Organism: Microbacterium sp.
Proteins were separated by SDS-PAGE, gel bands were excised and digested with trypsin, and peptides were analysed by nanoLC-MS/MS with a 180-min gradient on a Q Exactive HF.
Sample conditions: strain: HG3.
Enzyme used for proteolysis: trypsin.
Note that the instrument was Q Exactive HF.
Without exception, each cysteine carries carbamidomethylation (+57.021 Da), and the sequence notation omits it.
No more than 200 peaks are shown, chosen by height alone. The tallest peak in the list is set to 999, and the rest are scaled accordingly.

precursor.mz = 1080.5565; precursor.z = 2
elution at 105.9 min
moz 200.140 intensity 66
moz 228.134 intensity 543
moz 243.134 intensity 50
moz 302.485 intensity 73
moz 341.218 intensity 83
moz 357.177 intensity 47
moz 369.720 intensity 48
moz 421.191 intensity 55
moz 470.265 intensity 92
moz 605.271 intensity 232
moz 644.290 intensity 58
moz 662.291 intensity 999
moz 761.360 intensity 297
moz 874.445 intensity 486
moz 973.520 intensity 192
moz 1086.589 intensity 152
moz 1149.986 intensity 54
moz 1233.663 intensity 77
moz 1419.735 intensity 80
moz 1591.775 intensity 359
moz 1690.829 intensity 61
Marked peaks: 421.191 y4, 605.271 y6 +PS, 662.291 y7 +G, 761.360 y8 +V, 874.445 y9 +L, 973.520 y10 +V, 1086.589 y11 +L, 1233.663 y12 +F, 1419.735 y14 +GE, 1591.775 y16 +GD, 1690.829 y17 +V, 228.134 b2 +LN, 341.218 b3 +L, 470.265 b4 +E, 200.140 a2, 243.134 int(LE), 357.177 int(NLE)
Hits:
1) LNLEVGDGEFLVLVGPSGCGK, almost certain
Elemental formula: C95H154N24O31S; Theoretical neutral mass: 2159.0933 Da; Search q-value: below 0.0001